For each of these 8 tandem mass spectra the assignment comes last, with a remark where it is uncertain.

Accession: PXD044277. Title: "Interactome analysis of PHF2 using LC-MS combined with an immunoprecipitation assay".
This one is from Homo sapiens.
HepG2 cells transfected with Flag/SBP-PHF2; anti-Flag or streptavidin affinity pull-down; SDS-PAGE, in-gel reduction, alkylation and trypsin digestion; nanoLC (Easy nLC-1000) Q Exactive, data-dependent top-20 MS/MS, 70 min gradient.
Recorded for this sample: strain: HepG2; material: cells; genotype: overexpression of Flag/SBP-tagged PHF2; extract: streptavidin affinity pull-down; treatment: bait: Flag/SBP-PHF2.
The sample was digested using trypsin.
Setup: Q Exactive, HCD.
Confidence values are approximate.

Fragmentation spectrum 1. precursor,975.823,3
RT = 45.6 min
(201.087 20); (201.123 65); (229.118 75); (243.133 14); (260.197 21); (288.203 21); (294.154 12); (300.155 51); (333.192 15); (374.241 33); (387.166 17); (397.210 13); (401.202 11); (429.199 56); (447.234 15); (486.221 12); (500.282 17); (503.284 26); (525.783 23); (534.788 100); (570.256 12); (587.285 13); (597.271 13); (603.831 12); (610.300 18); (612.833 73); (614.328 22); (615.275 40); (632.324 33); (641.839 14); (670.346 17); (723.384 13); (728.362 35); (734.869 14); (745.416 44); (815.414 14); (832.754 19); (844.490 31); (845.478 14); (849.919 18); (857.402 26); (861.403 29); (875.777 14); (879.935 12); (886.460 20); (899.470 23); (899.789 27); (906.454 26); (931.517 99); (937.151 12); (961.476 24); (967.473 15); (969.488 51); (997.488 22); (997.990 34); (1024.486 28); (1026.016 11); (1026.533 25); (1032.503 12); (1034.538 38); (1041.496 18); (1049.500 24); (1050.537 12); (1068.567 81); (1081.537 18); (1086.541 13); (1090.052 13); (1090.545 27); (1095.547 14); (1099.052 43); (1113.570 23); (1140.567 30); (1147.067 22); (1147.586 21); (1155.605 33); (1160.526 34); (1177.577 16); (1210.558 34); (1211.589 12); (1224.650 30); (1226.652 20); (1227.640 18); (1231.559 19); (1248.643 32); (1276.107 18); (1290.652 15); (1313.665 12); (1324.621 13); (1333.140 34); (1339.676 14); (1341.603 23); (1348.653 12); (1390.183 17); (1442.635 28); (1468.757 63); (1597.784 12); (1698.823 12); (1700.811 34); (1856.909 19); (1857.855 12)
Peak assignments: internal-AE at 201.087 | a2 at 201.123 | b2 at 229.118 | internal-LE at 243.133 | y2 at 260.197 | internal-GVH at 294.154 | b3 at 300.155 | y3 at 374.241 | internal-AEW at 387.166 | a4 at 401.202 | b4 at 429.199 | internal-IEEN at 486.221 | y4 at 503.284 | y9-H2O 2+ at 525.783 | y9 2+ at 534.788 | a5 at 587.285 | b5-H2O at 597.271 | y11-H2O 2+ at 603.831 | y11 2+ at 612.833 | b5 at 615.275 | y5 at 632.324 | y12 2+ at 670.346 | b6 at 728.362 | y13 2+ at 734.869 | y6 at 745.416 | y7 at 844.490 | y15 2+ at 849.919 | b7 at 857.402 | y22 3+ at 875.777 | y16 2+ at 906.454 | y8 at 931.517 | y24 3+ at 937.151 | y17-H2O 2+ at 961.476 | b8-H2O at 967.473 | precursor-H2O 3+ at 969.488 | b17 2+ at 997.488 | b17 2+ isotope at 997.990 | y18-NH3 2+ at 1026.016 | y18 2+ at 1034.538 | y9 at 1068.567 | b19-H2O 2+ at 1081.537 | y19-H2O 2+ at 1090.052 | b19 2+ at 1090.545 | b9-H2O at 1095.547 | y19 2+ at 1099.052 | b9 at 1113.570 | b20 2+ at 1147.067 | y20 2+ at 1155.605 | b21 2+ at 1211.589 | y11 at 1224.650 | b10 at 1226.652 | y21 2+ at 1248.643 | b22 2+ at 1276.107 | b23-NH3 2+ at 1324.621 | b23 2+ at 1333.140 | y12 at 1339.676 | y23 2+ at 1348.653 | y13 at 1468.757 | y14 at 1597.784 | y15 at 1698.823 | b14 at 1700.811 | b16 at 1856.909
Proposed sequence: DLAEWLEKQLTEEDGVHSVIEENIK as its M+1 isotope (very strong)
Calculated monoisotopic mass: 2923.4451 Da
Bond coverage: 21 of 24
From protein: Acetyl-CoA carboxylase 1 (ACACA, Q13085)
Protein positions: 2269-2293
Taxon: Homo sapiens
Observed mass: 2924.447 Da (M+1 peak)
Order not fixed by the main ion series: K8-Q9, G15-V16, I24-K25

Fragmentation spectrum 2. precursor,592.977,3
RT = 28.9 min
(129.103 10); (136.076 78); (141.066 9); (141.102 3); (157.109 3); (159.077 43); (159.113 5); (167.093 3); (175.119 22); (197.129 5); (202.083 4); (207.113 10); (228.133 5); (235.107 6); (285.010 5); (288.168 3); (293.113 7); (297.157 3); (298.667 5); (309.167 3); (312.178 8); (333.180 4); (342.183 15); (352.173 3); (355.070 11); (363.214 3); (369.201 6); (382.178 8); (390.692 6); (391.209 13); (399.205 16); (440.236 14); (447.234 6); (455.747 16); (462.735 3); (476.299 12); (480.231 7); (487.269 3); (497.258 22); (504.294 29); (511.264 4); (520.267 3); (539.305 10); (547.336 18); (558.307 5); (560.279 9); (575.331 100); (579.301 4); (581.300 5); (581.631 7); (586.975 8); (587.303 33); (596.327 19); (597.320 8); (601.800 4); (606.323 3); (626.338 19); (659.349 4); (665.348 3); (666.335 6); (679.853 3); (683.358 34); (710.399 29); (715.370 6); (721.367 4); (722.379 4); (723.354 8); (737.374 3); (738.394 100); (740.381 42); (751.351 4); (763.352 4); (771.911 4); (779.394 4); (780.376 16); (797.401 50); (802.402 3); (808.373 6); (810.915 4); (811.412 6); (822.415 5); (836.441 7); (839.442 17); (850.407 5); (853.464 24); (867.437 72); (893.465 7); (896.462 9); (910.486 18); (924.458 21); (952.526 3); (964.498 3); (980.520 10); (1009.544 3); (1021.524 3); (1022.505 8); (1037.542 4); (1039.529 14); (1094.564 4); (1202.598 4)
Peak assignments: immonium Y at 136.076 | y1-H2O at 157.109 | y1 at 175.119 | internal-NS at 202.083 | internal-AY-CO at 207.113 | internal-LN at 228.133 | internal-AY at 235.107 | b5 2+ at 288.168 | internal-YE at 293.113 | y4 2+ at 298.667 | y5-H2O 2+ at 333.180 | y5 2+ at 342.183 | y2-NH3 at 352.173 | a3 at 363.214 | y2 at 369.201 | y6-NH3 2+ at 390.692 | b3 at 391.209 | y6 2+ at 399.205 | y7-NH3 2+ at 447.234 | y7 2+ at 455.747 | a4 at 476.299 | y3-NH3 at 480.231 | b4-NH3 at 487.269 | y3 at 497.258 | b4 at 504.294 | y8-H2O 2+ at 511.264 | y8 2+ at 520.267 | a5 at 547.336 | b5-NH3 at 558.307 | b5 at 575.331 | y4-NH3 at 579.301 | precursor-H2O 3+ at 586.975 | precursor-NH3 3+ at 587.303 | y4 at 596.327 | y9 2+ at 601.800 | y5-H2O at 665.348 | y5-NH3 at 666.335 | y5 at 683.358 | a6 at 710.399 | b6-NH3 at 721.367 | b6 at 738.394 | y6-H2O at 779.394 | y6-NH3 at 780.376 | y6 at 797.401 | y13-NH3 2+ at 802.402 | y13 2+ at 810.915 | y13 2+ isotope at 811.412 | a7 at 839.442 | b7-NH3 at 850.407 | b7 at 867.437 | y7-NH3 at 893.465 | y7 at 910.486 | a8 at 952.526 | b8 at 980.520 | y8-H2O at 1021.524 | y8-NH3 at 1022.505 | y8 at 1039.529 | b9 at 1094.564 | y9 at 1202.598
Proposed sequence: RAYIAYELNSVQH[Carbamidomethyl]R (moderate)
Observed mass: 1775.909 Da

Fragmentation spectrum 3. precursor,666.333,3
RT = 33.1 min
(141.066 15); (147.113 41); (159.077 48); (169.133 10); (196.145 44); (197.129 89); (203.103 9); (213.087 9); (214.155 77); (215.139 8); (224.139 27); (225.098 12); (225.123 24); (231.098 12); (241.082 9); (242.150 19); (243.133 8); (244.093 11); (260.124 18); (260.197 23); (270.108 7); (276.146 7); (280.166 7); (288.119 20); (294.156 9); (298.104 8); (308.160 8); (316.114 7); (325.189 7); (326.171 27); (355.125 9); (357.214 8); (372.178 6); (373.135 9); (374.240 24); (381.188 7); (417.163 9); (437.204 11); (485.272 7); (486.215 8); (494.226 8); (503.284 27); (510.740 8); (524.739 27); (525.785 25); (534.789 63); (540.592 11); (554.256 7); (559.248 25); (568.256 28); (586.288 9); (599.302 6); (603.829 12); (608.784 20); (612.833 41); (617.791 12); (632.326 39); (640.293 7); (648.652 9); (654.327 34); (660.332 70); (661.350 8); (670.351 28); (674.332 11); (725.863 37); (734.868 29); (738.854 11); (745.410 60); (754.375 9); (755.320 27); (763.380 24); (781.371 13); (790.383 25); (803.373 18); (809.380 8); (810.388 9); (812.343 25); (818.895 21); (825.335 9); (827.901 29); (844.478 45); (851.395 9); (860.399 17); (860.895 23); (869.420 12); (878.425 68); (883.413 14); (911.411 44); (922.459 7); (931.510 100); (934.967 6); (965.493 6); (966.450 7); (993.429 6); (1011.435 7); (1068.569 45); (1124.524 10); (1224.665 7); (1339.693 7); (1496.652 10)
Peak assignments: y1 at 147.113 | internal-LT-H2O at 197.129 | a2 at 214.155 | internal-LT at 215.139 | b2-H2O at 224.139 | internal-HS at 225.098 | b2-NH3 at 225.123 | b2 at 242.150 | internal-IE at 243.133 | internal-EN at 244.093 | internal-TE[Carbamidomethyl]-CO at 260.124 | y2 at 260.197 | internal-TE[Carbamidomethyl]-H2O at 270.108 | internal-TE[Carbamidomethyl] at 288.119 | internal-GVH at 294.156 | internal-E[Carbamidomethyl]E-H2O at 298.104 | internal-E[Carbamidomethyl]E at 316.114 | b3-H2O at 325.189 | b3-NH3 at 326.171 | internal-EEN-H2O at 355.125 | y3-NH3 at 357.214 | internal-IEE at 372.178 | internal-EEN at 373.135 | y3 at 374.240 | internal-GVHS at 381.188 | internal-TE[Carbamidomethyl]E at 417.163 | y4-H2O at 485.272 | y4 at 503.284 | b9-H2O 2+ at 524.739 | y9-H2O 2+ at 525.785 | y9 2+ at 534.789 | b10-H2O 2+ at 568.256 | y11-H2O 2+ at 603.829 | y11 2+ at 612.833 | b11-H2O 2+ at 617.791 | y5 at 632.326 | b5-H2O at 640.293 | precursor-H2O 3+ at 660.332 | y12 2+ at 670.351 | b12-H2O 2+ at 674.332 | y13-H2O 2+ at 725.863 | y13 2+ at 734.868 | b13-H2O 2+ at 738.854 | y6 at 745.410 | b6-H2O at 755.320 | b14-H2O 2+ at 803.373 | b7-H2O at 812.343 | y14-H2O 2+ at 818.895 | y14 2+ at 827.901 | y7 at 844.478 | b15-H2O 2+ at 860.399 | b15-NH3 2+ at 860.895 | y15-H2O 2+ at 869.420 | y15 2+ at 878.425 | b8-H2O at 911.411 | y8 at 931.510 | y16 2+ at 934.967 | y9 at 1068.569 | y11 at 1224.665 | y12 at 1339.693
Proposed sequence: QLTE[Carbamidomethyl]EDGVHSVIEENIK (weak); alternatively QLTEE[Carbamidomethyl]DGVHSVIEENIK (very weak)
Observed mass: 1995.977 Da

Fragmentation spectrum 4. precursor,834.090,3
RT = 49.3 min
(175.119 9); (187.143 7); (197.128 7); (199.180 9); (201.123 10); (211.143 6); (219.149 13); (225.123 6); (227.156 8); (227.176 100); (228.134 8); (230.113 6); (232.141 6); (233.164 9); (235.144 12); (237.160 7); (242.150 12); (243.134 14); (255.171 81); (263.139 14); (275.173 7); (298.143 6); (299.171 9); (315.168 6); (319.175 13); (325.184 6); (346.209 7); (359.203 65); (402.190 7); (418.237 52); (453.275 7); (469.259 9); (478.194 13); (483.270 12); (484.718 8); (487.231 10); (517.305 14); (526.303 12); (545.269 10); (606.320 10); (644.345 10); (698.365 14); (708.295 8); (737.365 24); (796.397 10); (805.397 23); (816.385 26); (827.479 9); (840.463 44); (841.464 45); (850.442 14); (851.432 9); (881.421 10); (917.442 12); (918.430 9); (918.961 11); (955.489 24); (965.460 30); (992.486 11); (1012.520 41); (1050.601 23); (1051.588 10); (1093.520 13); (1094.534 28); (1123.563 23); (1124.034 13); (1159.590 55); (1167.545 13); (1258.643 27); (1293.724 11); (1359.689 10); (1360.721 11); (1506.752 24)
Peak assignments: internal-TV at 201.123 | a2 at 227.176 | internal-VY-CO at 235.144 | b2-H2O at 237.160 | b2 at 255.171 | internal-VY at 263.139 | y2 at 275.173 | internal-GGSL at 315.168 | y3 at 346.209 | b3 at 418.237 | internal-FSQD at 478.194 | y4 at 483.270 | b4 at 517.305 | y7 at 698.365 | y18 2+ at 918.961 | y10 at 955.489 | y19 2+ at 992.486 | y11 at 1012.520 | y21 2+ at 1123.563 | y12 at 1159.590 | y13 at 1258.643 | y14 at 1359.689 | y15 at 1506.752
Proposed sequence: [Acetyl]-LVYVFSQDFTVFGGSLSGAHAQK (strong)
Calculated monoisotopic mass: 2499.2434 Da
Bond coverage: 14 of 22
From protein: Propionyl-CoA carboxylase beta chain, mitochondrial (PCCB, P05166)
Protein positions: 118-140
Taxon: Homo sapiens
Observed mass: 2499.248 Da
Order not fixed by the main ion series: L1-V2, S6-D8, G14-L16, S17-A19, Q22-K23

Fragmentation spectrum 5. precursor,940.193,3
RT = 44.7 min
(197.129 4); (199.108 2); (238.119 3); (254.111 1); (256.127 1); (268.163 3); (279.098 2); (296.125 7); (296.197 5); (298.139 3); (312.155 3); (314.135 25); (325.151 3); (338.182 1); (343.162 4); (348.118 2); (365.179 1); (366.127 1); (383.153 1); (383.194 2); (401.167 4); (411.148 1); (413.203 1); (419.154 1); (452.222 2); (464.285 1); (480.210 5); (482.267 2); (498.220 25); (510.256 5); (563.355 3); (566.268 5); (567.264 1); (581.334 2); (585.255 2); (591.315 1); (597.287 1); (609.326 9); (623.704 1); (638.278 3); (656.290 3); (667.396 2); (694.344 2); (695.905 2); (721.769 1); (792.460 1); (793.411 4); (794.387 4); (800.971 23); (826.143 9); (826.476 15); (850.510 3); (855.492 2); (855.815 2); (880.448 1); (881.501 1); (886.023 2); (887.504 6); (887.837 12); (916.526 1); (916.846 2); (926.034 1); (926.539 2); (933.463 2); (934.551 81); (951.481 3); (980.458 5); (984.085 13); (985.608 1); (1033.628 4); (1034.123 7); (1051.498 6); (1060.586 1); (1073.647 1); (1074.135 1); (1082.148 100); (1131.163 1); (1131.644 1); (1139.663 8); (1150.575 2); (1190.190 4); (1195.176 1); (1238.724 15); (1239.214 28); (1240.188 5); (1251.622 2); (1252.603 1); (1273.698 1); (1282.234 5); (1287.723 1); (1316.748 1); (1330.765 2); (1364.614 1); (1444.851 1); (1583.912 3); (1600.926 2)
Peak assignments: internal-PV at 197.129 | internal-PT at 199.108 | b3-H2O at 238.119 | b3 at 256.127 | internal-PTD-H2O at 296.125 | internal-PVV at 296.197 | internal-DPV at 312.155 | internal-PTD at 314.135 | b4-H2O at 325.151 | b4 at 343.162 | internal-PSPT at 383.194 | internal-SPTD at 401.167 | internal-TDPV at 413.203 | internal-PVVPA at 464.285 | internal-PSPTD at 498.220 | internal-PTDPV at 510.256 | internal-PVVPAV at 563.355 | internal-PTDPVV at 609.326 | b7-H2O at 638.278 | b7 at 656.290 | y12 2+ at 667.396 | y13 2+ at 695.905 | y15-NH3 2+ at 792.460 | y15 2+ at 800.971 | y16 2+ at 850.510 | y17 2+ at 886.023 | y26 3+ at 887.504 | y26 3+ isotope at 887.837 | y18-NH3 2+ at 926.034 | y18-NH3 2+ isotope at 926.539 | b10-H2O at 933.463 | y18 2+ at 934.551 | b10 at 951.481 | y19 2+ at 984.085 | y20 2+ at 1033.628 | y20 2+ isotope at 1034.123 | y21-NH3 2+ at 1073.647 | y21 2+ at 1082.148 | y22-NH3 2+ at 1131.163 | y10 at 1139.663 | y23 2+ at 1190.190 | y24 2+ at 1238.724 | y25-NH3 2+ at 1273.698 | y25 2+ at 1282.234 | y12-NH3 at 1316.748 | y26 2+ at 1330.765 | y15-NH3 at 1583.912 | y15 at 1600.926
Proposed sequence: ASPSPTDPVVPAVPIGPPPAGFRD[Dehydrated]ILLR (weak)
Observed mass: 2817.557 Da

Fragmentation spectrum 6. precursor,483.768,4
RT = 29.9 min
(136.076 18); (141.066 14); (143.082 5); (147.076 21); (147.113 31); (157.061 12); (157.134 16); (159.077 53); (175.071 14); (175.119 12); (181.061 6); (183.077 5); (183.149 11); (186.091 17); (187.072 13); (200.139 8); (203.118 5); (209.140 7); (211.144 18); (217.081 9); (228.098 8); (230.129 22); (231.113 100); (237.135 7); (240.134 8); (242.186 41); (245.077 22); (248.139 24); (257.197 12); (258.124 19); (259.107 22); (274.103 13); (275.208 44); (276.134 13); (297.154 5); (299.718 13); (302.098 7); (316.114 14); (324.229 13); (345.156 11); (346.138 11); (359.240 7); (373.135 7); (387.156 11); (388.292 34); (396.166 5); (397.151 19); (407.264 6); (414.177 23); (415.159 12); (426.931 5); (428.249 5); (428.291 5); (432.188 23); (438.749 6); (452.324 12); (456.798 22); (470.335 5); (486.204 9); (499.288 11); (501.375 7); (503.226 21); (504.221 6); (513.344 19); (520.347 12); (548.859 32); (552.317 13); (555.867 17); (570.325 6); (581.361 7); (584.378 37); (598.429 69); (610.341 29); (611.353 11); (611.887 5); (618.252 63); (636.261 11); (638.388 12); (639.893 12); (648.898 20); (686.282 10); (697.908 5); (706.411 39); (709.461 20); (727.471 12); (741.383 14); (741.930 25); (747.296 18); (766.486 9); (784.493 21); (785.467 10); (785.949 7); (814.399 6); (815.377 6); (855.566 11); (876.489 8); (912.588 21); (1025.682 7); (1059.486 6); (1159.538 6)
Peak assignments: internal-SA-H2O at 141.066 | internal-AA at 143.082 | internal-SS-CO at 147.076 | y1 at 147.113 | internal-SS-H2O at 157.061 | internal-SA at 159.077 | internal-SS at 175.071 | internal-PI-CO at 183.149 | internal-AD at 187.072 | internal-PI at 211.144 | internal-DE-CO at 217.081 | internal-LK at 242.186 | internal-DE at 245.077 | a2 at 248.139 | y2-H2O at 257.197 | b2-H2O at 258.124 | b2-NH3 at 259.107 | internal-SAD at 274.103 | y2 at 275.208 | b2 at 276.134 | y5 2+ at 299.718 | internal-ADE at 316.114 | internal-PII at 324.229 | b3-H2O at 345.156 | b3-NH3 at 346.138 | y3 at 388.292 | internal-LKE[Carbamidomethyl] at 428.249 | b4-H2O at 432.188 | internal-PIIK at 452.324 | y7 2+ at 456.798 | internal-ALKE[Carbamidomethyl] at 499.288 | y4 at 501.375 | b5-H2O at 503.226 | y8 2+ at 513.344 | y9 2+ at 548.859 | y10 2+ at 584.378 | y5 at 598.429 | b6-H2O at 618.252 | b6 at 636.261 | y11-H2O 2+ at 639.893 | y11 2+ at 648.898 | y12 2+ at 706.411 | y13 2+ at 741.930 | b7-H2O at 747.296 | y6-H2O at 766.486 | y6 at 784.493 | y7 at 912.588
Proposed sequence: QFSSADEAALKE[Carbamidomethyl]PIIKK (weak); alternatively QFSSADEAALK[Carbamidomethyl]EPIIKK (very weak)
Observed mass: 1931.043 Da

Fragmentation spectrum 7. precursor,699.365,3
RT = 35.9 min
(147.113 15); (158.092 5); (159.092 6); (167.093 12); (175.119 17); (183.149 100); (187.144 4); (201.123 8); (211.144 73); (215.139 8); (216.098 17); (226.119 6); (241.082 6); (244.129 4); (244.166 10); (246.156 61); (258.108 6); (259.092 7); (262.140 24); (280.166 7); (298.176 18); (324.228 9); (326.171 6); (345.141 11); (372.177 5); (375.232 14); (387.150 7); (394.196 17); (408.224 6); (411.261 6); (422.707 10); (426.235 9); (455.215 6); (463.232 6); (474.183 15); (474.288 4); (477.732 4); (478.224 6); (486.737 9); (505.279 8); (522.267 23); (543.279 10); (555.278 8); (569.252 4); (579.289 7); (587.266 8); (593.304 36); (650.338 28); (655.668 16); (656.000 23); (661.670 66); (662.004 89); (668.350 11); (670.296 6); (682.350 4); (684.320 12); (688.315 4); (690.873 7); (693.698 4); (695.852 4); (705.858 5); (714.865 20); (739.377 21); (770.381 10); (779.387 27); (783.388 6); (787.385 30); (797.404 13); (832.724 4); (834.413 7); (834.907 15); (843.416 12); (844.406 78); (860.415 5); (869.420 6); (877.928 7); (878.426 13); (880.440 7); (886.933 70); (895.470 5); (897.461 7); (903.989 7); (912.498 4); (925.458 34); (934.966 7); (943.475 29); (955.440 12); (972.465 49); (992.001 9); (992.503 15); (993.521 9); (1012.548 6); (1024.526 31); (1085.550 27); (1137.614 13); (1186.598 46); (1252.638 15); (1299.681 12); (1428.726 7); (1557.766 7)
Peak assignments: y1-NH3 at 158.092 | y1 at 175.119 | a2 at 183.149 | internal-IT-CO at 187.144 | internal-LS at 201.123 | b2 at 211.144 | internal-IT at 215.139 | internal-SQ at 216.098 | internal-EE-H2O at 241.082 | y2 at 246.156 | internal-QE at 258.108 | internal-EE at 259.092 | internal-PLS-H2O at 280.166 | internal-PLS at 298.176 | b3 at 324.228 | internal-SQE at 345.141 | internal-EEI at 372.177 | internal-QEE at 387.150 | y6 2+ at 394.196 | b4 at 411.261 | y7 2+ at 422.707 | internal-PLSQ at 426.235 | internal-SQEE at 474.183 | y8-H2O 2+ at 477.732 | y8-NH3 2+ at 478.224 | y8 2+ at 486.737 | y4 at 522.267 | y9 2+ at 543.279 | internal-PLSQE at 555.278 | y5 at 593.304 | y11 2+ at 650.338 | y17 3+ at 661.670 | y17 3+ isotope at 662.004 | internal-PLSQEE at 684.320 | y12-H2O 2+ at 705.858 | y12 2+ at 714.865 | y13-H2O 2+ at 770.381 | y13 2+ at 779.387 | y6 at 787.385 | b7 at 797.404 | y14-H2O 2+ at 834.413 | y14-NH3 2+ at 834.907 | y14 2+ at 843.416 | y7 at 844.406 | y15-H2O 2+ at 877.928 | y15-NH3 2+ at 878.426 | y15 2+ at 886.933 | y16-NH3 2+ at 934.966 | y16 2+ at 943.475 | y8-NH3 at 955.440 | y8 at 972.465 | y17 2+ at 992.001 | y17 2+ isotope at 992.503 | b9-H2O at 993.521 | y9 at 1085.550 | y10 at 1186.598 | y11 at 1299.681 | y12 at 1428.726 | y13 at 1557.766
Proposed sequence: IPLSQEEITLQGH[Carbamidomethyl]AFEAR (moderate)
Observed mass: 2095.073 Da

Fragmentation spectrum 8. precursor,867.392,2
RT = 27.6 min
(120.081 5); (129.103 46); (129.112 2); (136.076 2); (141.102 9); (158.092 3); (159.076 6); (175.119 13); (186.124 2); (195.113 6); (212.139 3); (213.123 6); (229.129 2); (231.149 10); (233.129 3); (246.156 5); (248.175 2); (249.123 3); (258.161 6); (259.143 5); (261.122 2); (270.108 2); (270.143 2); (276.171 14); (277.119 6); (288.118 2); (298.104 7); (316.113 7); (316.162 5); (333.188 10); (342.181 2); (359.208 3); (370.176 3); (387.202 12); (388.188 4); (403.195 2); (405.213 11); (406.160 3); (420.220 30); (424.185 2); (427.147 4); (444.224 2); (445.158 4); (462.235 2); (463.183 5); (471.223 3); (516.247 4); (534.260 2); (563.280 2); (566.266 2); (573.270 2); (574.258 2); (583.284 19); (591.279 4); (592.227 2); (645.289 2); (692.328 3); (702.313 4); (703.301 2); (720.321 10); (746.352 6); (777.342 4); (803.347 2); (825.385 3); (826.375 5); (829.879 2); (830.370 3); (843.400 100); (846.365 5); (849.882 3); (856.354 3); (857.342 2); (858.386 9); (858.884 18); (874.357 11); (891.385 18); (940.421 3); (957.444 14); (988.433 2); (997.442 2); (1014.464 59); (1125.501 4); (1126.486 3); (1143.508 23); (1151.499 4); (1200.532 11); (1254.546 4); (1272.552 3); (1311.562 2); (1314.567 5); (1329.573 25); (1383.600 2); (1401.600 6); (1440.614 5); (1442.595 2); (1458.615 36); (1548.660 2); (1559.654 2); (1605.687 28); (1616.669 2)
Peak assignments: immonium F at 120.081 | immonium Y at 136.076 | y1-NH3 at 158.092 | internal-SA at 159.076 | y1 at 175.119 | y2-NH3 at 229.129 | internal-PY-CO at 233.129 | y2 at 246.156 | a2 at 248.175 | internal-FE-CO at 249.123 | b2-H2O at 258.161 | b2-NH3 at 259.143 | internal-PY at 261.122 | b2 at 276.171 | internal-FE at 277.119 | internal-EE[Carbamidomethyl]-CO at 288.118 | internal-EE[Carbamidomethyl]-H2O at 298.104 | internal-EE[Carbamidomethyl] at 316.113 | y3-NH3 at 316.162 | y3 at 333.188 | b3-H2O at 387.202 | b3-NH3 at 388.188 | y4-NH3 at 403.195 | b3 at 405.213 | y4 at 420.220 | internal-PYY at 424.185 | internal-EE[Carbamidomethyl]E-H2O at 427.147 | internal-EE[Carbamidomethyl]E at 445.158 | internal-FEE[Carbamidomethyl] at 463.183 | a4 at 563.280 | b4-H2O at 573.270 | y5 at 583.284 | b4 at 591.279 | internal-FEE[Carbamidomethyl]E at 592.227 | a5 at 692.328 | b5-H2O at 702.313 | b5-NH3 at 703.301 | b5 at 720.321 | y6 at 746.352 | b6 at 777.342 | y13 2+ at 803.347 | y7-H2O at 825.385 | y7-NH3 at 826.375 | y7 at 843.400 | precursor-H2O 2+ at 858.386 | precursor-NH3 2+ at 858.884 | b7-NH3 at 874.357 | b7 at 891.385 | y8-NH3 at 940.421 | y8 at 957.444 | b8 at 988.433 | y9-NH3 at 997.442 | y9 at 1014.464 | y10-H2O at 1125.501 | y10-NH3 at 1126.486 | y10 at 1143.508 | b9 at 1151.499 | y11-H2O at 1311.562 | b10 at 1314.567 | y11 at 1329.573 | b11 at 1401.600 | y12-H2O at 1440.614 | y12 at 1458.615 | b13 at 1559.654 | y13 at 1605.687
Proposed sequence: KFEE[Carbamidomethyl]EGNPYYSSAR (moderate)
Observed mass: 1732.769 Da